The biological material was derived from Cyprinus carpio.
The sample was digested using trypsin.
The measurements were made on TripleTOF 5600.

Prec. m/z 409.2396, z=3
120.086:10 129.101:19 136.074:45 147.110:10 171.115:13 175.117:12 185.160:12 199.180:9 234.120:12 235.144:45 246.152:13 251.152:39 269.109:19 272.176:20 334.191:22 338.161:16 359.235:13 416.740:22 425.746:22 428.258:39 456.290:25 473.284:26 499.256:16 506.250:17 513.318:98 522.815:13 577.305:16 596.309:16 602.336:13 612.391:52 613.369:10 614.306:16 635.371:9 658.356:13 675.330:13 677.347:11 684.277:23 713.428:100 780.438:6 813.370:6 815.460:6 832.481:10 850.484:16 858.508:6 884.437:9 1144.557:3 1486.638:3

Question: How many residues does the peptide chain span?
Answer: 11 residues in total.

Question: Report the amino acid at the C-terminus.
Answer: Arginine, R.

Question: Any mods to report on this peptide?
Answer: No, none.

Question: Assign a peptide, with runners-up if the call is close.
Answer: YVIHTVGPIAR
Certainty: 99%
Alternatives: none found

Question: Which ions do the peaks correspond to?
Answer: imm(Y) at 136.074, y1 at 175.117, a2 at 235.144, y2 at 246.152, y3 at 359.235, y8-H2O²⁺ at 416.740, y8²⁺ at 425.746, y4 at 456.290, y9-H2O²⁺ at 473.284, y5 at 513.318, y10-H2O²⁺ at 522.815, b5-H2O at 596.309, y6 at 612.391, y7 at 713.428, y8-H2O at 832.481, y8 at 850.484

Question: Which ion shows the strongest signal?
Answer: The ion at m/z 713.428 is y7, corresponding to the last 7 residues (TVGPIAR), charge 1+.

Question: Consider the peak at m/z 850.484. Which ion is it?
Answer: Ion: y8. m/z: 850.484. Corresponds to the last 8 residues (HTVGPIAR), charge 1+.

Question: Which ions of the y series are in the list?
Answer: y1, y2, y3, y4, y5, y6, y7 and y8.

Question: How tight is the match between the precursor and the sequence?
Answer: The calculated value is m/z 409.2399, and the resulting error is -0.8 ppm.